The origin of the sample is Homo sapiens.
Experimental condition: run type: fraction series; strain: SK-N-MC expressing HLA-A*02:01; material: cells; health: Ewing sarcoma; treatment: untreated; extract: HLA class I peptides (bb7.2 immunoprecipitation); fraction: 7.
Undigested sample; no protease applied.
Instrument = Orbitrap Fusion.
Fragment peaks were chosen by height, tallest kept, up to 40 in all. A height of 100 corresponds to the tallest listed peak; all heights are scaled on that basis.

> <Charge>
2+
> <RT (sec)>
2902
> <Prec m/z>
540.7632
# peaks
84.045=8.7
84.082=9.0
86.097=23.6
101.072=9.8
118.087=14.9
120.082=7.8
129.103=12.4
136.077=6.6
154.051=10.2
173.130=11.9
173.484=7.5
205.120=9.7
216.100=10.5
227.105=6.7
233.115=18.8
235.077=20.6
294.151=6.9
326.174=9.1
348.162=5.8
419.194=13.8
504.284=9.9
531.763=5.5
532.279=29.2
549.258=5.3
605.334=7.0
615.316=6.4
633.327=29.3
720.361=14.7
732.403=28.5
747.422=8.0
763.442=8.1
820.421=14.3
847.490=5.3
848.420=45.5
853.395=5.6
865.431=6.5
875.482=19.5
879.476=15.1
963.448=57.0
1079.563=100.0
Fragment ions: {"118.087": "y1 +V", "233.115": "y2 +D", "549.258": "y5 +TSQ", "419.194": "b3 +RMM", "532.279": "b4 +I", "633.327": "b5 +T", "720.361": "b6 +S", "848.420": "b7 +Q", "963.448": "b8 +D", "615.316": "b5-H2O", "504.284": "a4", "605.334": "a5", "820.421": "a7", "531.763": "parent-H2O 2+", "216.100": "internal SQ", "84.045": "imm(Q-NH3)", "86.097": "imm(L/I)", "101.072": "imm(Q)"}
What it could be:
#1 RMMITSQDV 0.99
Mods: none | Calculated mass: 1079.5104 Da | Explained intensity: 50% | Bond coverage: 6 of 8 | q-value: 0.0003 | Source protein: Cytochrome c oxidase subunit 2 (MT-CO2, P00403) | Location: 151-159 | Organism: Homo sapiens | Measured neutral mass: 1079.512 Da | Order not fixed by the main ion series: R1-M3